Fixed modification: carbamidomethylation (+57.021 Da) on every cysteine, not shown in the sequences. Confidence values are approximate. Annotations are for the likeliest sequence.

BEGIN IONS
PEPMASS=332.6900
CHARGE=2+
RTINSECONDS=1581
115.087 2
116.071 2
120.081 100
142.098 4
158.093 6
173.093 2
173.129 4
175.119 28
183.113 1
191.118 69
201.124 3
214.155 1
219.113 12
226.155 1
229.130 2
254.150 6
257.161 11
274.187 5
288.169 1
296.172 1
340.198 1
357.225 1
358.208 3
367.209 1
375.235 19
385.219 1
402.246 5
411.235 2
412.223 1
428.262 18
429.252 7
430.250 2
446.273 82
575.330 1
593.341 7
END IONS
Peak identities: y1 +R (175.12) | y2 +V (274.19) | y3 +T (375.24) | y4 +A (446.27) | y5 +F (593.34) | b2 +AF (219.11) | y1-17 (158.09) | y2-17 (257.16) | y3-18 (357.23) | y3-17 (358.21) | y4-18 (428.26) | y5-18 (575.33) | y5-18^2+ (288.17) | a2 (191.12) | internal AT (173.09) | internal TV-28 (173.13) | internal TV-18 (183.11) | internal TV (201.12) | imm(F) (120.08)
Proposed peptides:
1. AFATVR (prob. 90%)
Theoretical neutral mass: 663.3704 Da
Organism: Homo sapiens
Precursor neutral mass: 663.365 Da

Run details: The sample material stems from Homo sapiens. Enzyme: trypsin. Fragmentation was carried out by HCD.